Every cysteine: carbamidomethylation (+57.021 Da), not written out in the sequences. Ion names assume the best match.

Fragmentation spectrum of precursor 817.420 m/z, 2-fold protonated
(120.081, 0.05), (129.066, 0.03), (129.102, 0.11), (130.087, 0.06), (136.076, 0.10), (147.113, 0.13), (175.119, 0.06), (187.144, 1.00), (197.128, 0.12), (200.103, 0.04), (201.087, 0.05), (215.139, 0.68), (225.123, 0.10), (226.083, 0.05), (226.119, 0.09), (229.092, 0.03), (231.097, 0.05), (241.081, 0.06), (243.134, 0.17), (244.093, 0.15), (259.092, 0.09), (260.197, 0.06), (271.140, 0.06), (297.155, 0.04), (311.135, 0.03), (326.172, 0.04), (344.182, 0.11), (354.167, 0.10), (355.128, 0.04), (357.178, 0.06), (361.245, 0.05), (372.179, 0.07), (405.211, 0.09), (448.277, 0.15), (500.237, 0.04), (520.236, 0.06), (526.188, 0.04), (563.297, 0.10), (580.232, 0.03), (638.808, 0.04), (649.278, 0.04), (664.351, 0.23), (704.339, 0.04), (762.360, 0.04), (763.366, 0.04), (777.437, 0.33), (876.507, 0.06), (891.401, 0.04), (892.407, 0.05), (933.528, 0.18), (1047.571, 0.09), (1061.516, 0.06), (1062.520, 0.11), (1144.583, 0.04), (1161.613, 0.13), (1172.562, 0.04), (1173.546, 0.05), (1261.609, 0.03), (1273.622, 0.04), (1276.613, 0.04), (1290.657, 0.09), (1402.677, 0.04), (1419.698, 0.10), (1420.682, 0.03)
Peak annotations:
y1: 147.113
y2: 260.197
y3: 361.245
y4: 448.277
y6: 664.351
y7: 777.437
y8: 876.507
y9: 933.528
y10: 1047.571
y11: 1161.613
y12: 1290.657
y13: 1419.698
b2: 215.139
b3: 344.182
y1-H2O: 129.102
y1-NH3: 130.087
y11-NH3: 1144.583
y12-NH3: 1273.622
y13-NH3: 1402.677
b2-H2O: 197.128
b3-H2O: 326.172
a2: 187.144
int(EN-H2O): 226.083
int(NN): 229.092
int(EE-CO): 231.097
int(EE-H2O): 241.081
int(EN): 244.093
int(EE): 259.092
int(NGV): 271.140
Peptide call: TLEENNGVLTDSTLK 99%
Modifications: none; Chemical formula: C68H116N18O28; Bonds covered: 12 of 14; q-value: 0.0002; Protein match: Protein phosphatase ppm-1.A (ppm-1.A, Q19775); Protein positions: 176-190; Protein's organism: Caenorhabditis elegans; Precursor neutral mass: 1632.825 Da
Probable co-eluting peptide: ELEAQGLELEDSGNK, 2+, precursor 816.39. Ions: b2 243.134, b3 372.179, y4 405.211, y5 520.236, y6 649.278, y7 762.360, y8 891.401, y10 1061.516

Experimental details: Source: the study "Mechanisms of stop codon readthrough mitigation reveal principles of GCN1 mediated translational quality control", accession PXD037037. The study's record names Caenorhabditis elegans and Homo sapiens. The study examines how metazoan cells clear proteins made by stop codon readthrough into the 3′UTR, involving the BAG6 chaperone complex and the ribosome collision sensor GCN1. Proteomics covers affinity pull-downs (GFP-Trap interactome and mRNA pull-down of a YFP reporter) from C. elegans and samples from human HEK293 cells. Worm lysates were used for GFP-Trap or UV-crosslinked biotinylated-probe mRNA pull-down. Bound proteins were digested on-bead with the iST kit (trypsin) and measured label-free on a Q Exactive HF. The protease here was trypsin. Spectra from Q Exactive HF, fragmentation method HCD.